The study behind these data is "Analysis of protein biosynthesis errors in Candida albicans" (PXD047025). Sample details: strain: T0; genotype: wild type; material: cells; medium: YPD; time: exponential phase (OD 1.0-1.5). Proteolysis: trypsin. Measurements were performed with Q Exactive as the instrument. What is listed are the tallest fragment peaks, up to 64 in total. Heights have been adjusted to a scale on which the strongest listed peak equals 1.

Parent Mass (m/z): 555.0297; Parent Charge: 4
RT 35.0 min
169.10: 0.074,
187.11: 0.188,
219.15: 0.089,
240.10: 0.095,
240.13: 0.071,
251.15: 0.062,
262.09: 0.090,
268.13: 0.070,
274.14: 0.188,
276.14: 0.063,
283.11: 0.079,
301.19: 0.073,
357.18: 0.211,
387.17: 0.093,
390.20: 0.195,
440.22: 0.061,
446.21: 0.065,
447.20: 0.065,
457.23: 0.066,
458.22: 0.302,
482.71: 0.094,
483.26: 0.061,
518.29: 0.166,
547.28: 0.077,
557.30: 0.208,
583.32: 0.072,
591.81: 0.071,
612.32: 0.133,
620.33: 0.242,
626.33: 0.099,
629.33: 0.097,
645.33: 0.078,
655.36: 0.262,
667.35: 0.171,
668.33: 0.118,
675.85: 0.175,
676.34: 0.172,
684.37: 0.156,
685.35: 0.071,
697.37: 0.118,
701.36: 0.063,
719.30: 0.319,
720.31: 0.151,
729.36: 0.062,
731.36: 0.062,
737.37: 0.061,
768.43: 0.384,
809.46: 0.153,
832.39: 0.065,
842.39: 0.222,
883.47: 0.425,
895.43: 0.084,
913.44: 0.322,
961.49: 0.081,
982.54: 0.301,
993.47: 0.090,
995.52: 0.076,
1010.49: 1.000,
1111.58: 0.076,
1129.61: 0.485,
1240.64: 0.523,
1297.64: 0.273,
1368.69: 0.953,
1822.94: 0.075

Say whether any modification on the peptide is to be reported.
Yes. What should be reported: oxidation on M2.

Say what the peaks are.
251.15 (int. LH) | 262.09 (b2) | 276.14 (int. M[Oxidation]K) | 390.20 (y3) | 458.22 (int. KEEA) | 483.26 (y8-NH3²⁺) | 518.29 (y4) | 620.33 (y10-H2O²⁺) | 629.33 (y10²⁺) | 655.36 (y5) | 684.37 (y11-H2O²⁺) | 719.30 (b6) | 768.43 (y6) | 832.39 (b7) | 883.47 (y7) | 982.54 (y8) | 1111.58 (y9-H2O) | 1129.61 (y9) | 1240.64 (y10-NH3) | 1368.69 (y11-NH3)

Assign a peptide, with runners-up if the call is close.
NM[Oxidation]KEEALQQFVDLHKNEK, probability 0.99

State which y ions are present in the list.
y3, y4, y5, y6, y7, y8, y9 and y10.

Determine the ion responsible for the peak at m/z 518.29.
m/z 518.29, ion y4, the last 4 residues (KNEK), charge 1+.

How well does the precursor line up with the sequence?
The error is +0.1 ppm, given a calculated m/z of 555.0297.